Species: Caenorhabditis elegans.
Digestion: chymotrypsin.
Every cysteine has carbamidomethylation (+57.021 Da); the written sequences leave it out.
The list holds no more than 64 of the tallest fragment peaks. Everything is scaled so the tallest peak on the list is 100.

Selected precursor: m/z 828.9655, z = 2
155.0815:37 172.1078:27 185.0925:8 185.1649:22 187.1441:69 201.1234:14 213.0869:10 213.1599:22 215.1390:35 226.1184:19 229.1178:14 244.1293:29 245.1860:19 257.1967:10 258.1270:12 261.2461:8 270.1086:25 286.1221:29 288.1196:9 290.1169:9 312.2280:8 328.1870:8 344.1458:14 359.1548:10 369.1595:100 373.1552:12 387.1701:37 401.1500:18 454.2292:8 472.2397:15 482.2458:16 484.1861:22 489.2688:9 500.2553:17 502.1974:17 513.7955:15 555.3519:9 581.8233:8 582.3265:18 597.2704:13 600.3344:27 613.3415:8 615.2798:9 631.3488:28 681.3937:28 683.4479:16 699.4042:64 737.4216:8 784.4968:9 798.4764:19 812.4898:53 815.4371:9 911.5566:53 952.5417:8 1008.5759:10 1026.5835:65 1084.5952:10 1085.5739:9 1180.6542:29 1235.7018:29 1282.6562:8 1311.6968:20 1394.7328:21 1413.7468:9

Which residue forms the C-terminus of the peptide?
Leucine or isoleucine, written L/I.

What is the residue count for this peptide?
15 residues.

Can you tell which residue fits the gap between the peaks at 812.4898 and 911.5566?
The interval measures 99.0668 and matches valine (V), residue mass 99.0684.

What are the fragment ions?
245.1860 y2 | 631.3488 y6 | 229.1178 b2 | 344.1458 b3 | 472.2397 b4 | 600.3344 b5 | 699.4042 b6 | 812.4898 b7 | 911.5566 b8 | 1026.5835 b9 | 513.7955 b9^2+ | 1180.6542 b11 | 1311.6968 b12 | 613.3415 y6-H2O | 454.2292 b4-H2O | 582.3265 b5-H2O | 681.3937 b6-H2O | 1008.5759 b9-H2O | 581.8233 b11-H2O^2+ | 1394.7328 b13-H2O | 201.1234 a2 | 784.4968 a7 | 270.1086 int. DPG | 286.1221 int. PGM | 290.1169 int. GMT | 312.2280 int. VLV | 328.1870 int. LVD | 359.1548 int. DDK | 387.1701 int. PGMT | 401.1500 int. DPGM | 500.2553 int. PGMTI

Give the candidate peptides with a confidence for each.
IDDKKVLVDPGMTIL (99%)